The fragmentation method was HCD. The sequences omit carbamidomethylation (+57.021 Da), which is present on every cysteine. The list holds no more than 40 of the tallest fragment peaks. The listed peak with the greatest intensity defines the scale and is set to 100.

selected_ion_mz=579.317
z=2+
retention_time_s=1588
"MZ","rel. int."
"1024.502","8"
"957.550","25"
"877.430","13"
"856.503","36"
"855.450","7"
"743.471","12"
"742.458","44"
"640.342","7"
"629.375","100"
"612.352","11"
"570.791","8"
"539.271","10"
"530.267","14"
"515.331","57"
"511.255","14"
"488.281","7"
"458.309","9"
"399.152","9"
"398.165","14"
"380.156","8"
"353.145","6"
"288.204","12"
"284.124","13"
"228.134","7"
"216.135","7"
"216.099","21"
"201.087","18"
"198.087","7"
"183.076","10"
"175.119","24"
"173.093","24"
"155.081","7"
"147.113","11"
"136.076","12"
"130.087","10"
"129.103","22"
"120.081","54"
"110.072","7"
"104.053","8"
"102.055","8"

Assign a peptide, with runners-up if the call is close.
- EATNLNGGLLR (prob. 0.99)

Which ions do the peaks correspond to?
y6 (629.375); y5 (515.331); y7 (742.458); y8 (856.503); y9 (957.550); a2 (173.093); y1 (175.119); int TN (216.099); b2 (201.087); b4-H2O (398.165); b5-H2O (511.255); b3-H2O (284.124); y2 (288.204); y6-NH3 (612.352); b2-H2O (183.076); y4 (458.309); b4-NH3 (399.152); a1 (102.055); int TN-H2O (198.087); int NL (228.134)

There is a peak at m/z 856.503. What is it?
At m/z 856.503 the ion is y8, which denotes the last 8 residues (NLNGGLLR), charge 1+.

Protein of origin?
Inter-alpha-trypsin inhibitor heavy chain H1 (ITIH1, P19827), residues 366 to 376.

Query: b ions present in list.
b2.

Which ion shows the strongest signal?
m/z 629.375, ion y6, the last 6 residues (NGGLLR), charge 1+.